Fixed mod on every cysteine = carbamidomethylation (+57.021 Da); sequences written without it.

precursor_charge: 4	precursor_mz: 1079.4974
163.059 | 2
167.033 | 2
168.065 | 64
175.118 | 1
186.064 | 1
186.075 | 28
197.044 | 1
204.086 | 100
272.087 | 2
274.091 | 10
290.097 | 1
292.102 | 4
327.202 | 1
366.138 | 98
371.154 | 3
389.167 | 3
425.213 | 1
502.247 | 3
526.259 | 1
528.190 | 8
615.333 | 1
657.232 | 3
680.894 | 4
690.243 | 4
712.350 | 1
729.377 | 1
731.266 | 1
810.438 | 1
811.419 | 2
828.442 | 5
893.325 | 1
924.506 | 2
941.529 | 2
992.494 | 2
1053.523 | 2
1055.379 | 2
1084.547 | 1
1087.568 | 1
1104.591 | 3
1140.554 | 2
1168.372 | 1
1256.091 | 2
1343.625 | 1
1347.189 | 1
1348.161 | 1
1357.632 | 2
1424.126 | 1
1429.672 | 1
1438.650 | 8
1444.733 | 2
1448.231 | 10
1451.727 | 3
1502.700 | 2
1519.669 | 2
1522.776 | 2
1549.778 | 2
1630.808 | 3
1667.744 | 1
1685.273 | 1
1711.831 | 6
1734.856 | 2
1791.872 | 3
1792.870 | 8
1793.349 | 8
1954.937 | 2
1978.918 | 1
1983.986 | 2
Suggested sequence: SDSVILNVLYGPDAPTISPLNTSYR, glycosylated (about 1623 Da of glycan, composition uncertain), 0.90
Precursor neutral mass: 4313.960 Da
Ion assignments: 168.065: ox HexNAc-2H2O | 175.118: y1+ | 186.075: ox HexNAc-H2O | 204.086: ox HexNAc | 272.087: b3-H2O+ | 290.097: b3+ | 327.202: internal-LNV | 366.138: ox HexHexNAc | 371.154: b4-H2O+ | 389.167: b4+ | 425.213: y3+ | 502.247: b5+ | 526.259: y4+ | 528.190: ox Hex2HexNAc | 615.333: b6+ | 712.350: b7-NH3+ | 729.377: b7+ | 810.438: b8-H2O+ | 811.419: b8-NH3+ | 828.442: b8+ | 924.506: b9-NH3+ | 941.529: b9+ | 1087.568: b10-NH3+ | 1104.591: b10+ | 1444.733: b14+ | 1448.231: Y1++ | 1549.778: Y2++ | 1630.808: Y3++ | 1711.831: Y4++ | 1792.870: Y5++

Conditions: Proteins were subjected to digestion with trypsin. Precursor fragmentation: HCD.